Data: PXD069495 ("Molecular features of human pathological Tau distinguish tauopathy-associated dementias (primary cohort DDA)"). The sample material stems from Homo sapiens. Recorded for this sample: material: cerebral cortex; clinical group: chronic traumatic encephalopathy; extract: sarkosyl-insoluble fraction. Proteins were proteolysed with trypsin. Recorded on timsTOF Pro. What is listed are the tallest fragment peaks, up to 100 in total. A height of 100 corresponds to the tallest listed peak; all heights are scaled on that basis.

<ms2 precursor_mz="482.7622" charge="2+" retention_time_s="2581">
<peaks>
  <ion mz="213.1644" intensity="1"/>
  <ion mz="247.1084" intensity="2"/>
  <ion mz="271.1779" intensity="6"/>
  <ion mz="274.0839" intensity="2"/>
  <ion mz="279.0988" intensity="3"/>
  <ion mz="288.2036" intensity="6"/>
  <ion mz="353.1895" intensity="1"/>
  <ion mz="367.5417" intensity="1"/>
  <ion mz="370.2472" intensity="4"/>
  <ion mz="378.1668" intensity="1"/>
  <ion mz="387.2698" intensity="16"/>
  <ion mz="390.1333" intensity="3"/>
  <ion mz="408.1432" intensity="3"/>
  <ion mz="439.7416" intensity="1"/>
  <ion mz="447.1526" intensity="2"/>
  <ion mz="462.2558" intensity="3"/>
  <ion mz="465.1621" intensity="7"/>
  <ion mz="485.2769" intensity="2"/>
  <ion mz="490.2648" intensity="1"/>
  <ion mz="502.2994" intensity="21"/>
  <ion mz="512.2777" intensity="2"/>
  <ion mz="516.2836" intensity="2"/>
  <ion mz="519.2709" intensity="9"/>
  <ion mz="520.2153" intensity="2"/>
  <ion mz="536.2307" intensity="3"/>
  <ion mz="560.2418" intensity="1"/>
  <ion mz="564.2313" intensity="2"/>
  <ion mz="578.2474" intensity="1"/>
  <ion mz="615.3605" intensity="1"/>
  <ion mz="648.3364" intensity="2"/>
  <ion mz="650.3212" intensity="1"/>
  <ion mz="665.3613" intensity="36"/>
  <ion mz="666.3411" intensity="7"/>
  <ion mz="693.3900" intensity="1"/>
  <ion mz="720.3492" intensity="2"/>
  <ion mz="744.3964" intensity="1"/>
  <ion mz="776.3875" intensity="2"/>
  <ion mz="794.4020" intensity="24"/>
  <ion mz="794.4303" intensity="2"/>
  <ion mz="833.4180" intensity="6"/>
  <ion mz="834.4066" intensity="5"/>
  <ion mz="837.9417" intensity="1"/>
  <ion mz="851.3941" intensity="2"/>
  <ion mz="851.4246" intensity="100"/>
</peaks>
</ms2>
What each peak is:
  288.2036 y2 +LR
  387.2698 y3 +V
  502.2994 y4 +D
  665.3613 y5 +Y
  794.4020 y6 +E
  851.4246 y7 +G
  578.2474 b5
  271.1779 y2-NH3
  370.2472 y3-NH3
  485.2769 y4-NH3
  648.3364 y5-NH3
  776.3875 y6-H2O
  833.4180 y7-H2O
  834.4066 y7-NH3
  560.2418 b5-H2O
  279.0988 internal YD
  378.1668 internal YDV
  408.1432 internal EYD
  465.1621 internal GEYD
Leading candidate: IGEYDVLR, probability 99%
Modifications: none | Molecular formula: C43H69N11O14 | Theoretical neutral mass: 963.5025 Da | Mass error: +7.6 ppm | Bond coverage: 6 of 7 | Protein: DNA-dependent protein kinase catalytic subunit (PRKDC, P78527) | Protein positions: 2933-2940 | Taxon: Homo sapiens | Termini: one end was not made by the enzyme | Order taken from the database: L7-R8